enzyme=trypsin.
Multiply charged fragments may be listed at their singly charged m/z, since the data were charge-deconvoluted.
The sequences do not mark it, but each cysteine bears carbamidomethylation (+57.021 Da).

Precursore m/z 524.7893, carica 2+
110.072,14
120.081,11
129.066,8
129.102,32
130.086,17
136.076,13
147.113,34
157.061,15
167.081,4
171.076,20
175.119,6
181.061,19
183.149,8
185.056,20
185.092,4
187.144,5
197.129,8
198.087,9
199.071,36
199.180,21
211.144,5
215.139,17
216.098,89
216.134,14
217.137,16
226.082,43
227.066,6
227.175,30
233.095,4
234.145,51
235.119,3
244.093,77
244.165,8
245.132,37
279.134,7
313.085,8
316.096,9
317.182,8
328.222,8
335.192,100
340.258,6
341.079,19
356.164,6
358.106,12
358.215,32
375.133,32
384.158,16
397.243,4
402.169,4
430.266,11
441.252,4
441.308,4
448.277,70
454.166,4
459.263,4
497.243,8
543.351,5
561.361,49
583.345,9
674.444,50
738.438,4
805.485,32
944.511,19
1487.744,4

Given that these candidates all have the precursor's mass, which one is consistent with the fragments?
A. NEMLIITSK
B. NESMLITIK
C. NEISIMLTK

A: NEMLIITSK. Tally of matched b and y ions: 9 for A, 3 for B and 3 for C.

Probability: 0.99
Labelled peaks:
y1-H2O: 129.102
y1-NH3: 130.086
y1: 147.113
internal IT-CO: 187.144
internal IT-H2O: 197.129
internal LI-CO: 199.180
internal IT: 215.139
a2: 216.098
y2-H2O: 216.134
internal ML-CO: 217.137
b2-H2O: 226.082
b2-NH3: 227.066
internal LI: 227.175
y2: 234.145
b2: 244.093
internal ML: 245.132
y3-H2O: 317.182
internal IIT: 328.222
y3: 335.192
internal LII: 340.258
b3-NH3: 358.106
internal MLI: 358.215
b3: 375.133
y4-H2O: 430.266
internal LIIT: 441.308
y4: 448.277
y5-H2O: 543.351
y5: 561.361
y6: 674.444
y7: 805.485